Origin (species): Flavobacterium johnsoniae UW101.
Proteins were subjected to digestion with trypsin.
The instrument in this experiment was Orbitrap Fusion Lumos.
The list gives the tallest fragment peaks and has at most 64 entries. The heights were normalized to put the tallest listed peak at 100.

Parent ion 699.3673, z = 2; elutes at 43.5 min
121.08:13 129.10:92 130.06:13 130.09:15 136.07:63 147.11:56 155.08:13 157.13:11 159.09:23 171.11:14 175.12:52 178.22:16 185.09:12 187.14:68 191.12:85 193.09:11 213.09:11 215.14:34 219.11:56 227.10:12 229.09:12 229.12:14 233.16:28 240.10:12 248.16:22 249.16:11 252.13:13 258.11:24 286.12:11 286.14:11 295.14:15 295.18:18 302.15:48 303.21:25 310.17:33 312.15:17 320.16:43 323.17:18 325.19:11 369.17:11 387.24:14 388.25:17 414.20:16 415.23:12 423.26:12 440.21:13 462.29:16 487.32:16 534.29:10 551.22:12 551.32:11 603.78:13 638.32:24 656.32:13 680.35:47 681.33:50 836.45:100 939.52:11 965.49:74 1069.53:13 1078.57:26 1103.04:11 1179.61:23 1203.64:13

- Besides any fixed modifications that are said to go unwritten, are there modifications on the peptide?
  None to report.

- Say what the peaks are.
  129.10 y1-18; 130.09 y1-17; 136.07 Imm-Y; 147.11 y1; 187.14 internal-TL-28; 191.12 a2; 215.14 internal-TL; 219.11 b2; 229.12 internal-VE; 240.10 internal-EQ-18; 258.11 internal-EQ; 286.14 internal-EGV; 302.15 b3-18; 310.17 y2; 320.16 b3; 414.20 internal-GVEQ; 415.23 b4-18; 423.26 y3; 534.29 y4-17; 551.32 y4; 680.35 y5; 836.45 y7; 965.49 y8; 1078.57 y9; 1179.61 y10

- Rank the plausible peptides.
  - AFTLEGVEQIYK | 99%

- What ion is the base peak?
  The peak at m/z 836.45 is the ion y7, which here means the last 7 residues (GVEQIYK), charge 1+.

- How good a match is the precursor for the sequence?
  Calculated m/z: 699.3692; error: -2.7 ppm.